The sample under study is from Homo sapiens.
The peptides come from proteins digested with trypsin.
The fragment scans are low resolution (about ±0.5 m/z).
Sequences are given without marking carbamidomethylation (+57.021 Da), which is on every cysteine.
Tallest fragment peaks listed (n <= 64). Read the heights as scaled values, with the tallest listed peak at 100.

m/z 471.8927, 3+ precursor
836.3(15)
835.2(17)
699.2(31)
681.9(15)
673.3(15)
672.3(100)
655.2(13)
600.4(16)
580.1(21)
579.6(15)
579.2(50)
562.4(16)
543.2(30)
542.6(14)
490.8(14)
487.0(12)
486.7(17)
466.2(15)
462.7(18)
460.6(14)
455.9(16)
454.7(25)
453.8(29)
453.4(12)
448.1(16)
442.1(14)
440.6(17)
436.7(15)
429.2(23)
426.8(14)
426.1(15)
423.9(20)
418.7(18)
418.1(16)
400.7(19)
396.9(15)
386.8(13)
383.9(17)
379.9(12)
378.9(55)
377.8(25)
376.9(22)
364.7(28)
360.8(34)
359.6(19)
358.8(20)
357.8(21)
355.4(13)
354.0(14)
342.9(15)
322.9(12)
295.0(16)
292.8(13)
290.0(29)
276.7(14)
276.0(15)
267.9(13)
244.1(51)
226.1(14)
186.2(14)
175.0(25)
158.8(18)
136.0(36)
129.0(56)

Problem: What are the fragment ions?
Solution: 175.0 [y1 +R], 543.2 [y5], 418.1 [y7^2+ +YE], 486.7 [y8^2+ +H], 129.0 [b2 +AG], 442.1 [b5 +KGQ], 290.0 [b6^2+ +H], 295.0 [y2-NH3], 579.2 [b6 or y10^2+], 672.3 [y6 or y12^2+], 136.0 [imm. Y]

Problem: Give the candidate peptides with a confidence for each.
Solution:
- AGKGQHYEGSSHR	95%

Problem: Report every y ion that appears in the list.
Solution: y1, y5, y7 and y8.

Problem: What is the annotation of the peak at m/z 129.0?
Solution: Peak at m/z 129.0, assigned b2: the first 2 residues (AG), charge 1+.

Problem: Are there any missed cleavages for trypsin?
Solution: n = 1; after K3.

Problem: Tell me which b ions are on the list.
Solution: b2, b5 and b6.